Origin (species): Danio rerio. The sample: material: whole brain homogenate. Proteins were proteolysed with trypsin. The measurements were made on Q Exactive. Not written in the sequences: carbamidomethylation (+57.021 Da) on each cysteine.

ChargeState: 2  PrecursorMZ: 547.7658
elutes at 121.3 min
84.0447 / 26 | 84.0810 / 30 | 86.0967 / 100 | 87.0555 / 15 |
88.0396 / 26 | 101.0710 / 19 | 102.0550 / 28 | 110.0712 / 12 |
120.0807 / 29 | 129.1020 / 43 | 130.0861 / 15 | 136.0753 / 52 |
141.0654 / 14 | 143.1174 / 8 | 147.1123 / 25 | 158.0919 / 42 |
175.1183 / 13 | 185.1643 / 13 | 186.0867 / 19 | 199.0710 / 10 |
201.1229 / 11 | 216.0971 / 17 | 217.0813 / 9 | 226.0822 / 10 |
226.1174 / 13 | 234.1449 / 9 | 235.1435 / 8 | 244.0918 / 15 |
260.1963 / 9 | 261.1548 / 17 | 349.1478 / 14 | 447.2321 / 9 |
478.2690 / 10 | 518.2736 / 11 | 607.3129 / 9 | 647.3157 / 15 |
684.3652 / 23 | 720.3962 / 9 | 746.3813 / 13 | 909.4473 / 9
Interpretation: NAYVEAWNK (prob. 0.99)
Intensity explained: 49%
Bond coverage: 7 of 8
Protein match: Nebulin isoform X1 (neb, A0AC58GGB3)
Species: Danio rerio
Measured neutral mass: 1093.517 Da
Order not fixed by the main ion series: N1-A2
Explained peaks: y1 = 147.1123; y2 = 261.1548; y3 = 447.2321; y4 = 518.2736; y5 = 647.3157; y6 = 746.3813; y7 = 909.4473; b2 = 186.0867; b3 = 349.1478; y1-H2O = 129.1020; y1-NH3 = 130.0861; a1 = 87.0555; a2 = 158.0919; imm(E-H2O) = 84.0447; imm(K-NH3) = 84.0810; imm(E) = 102.0550; imm(Y) = 136.0753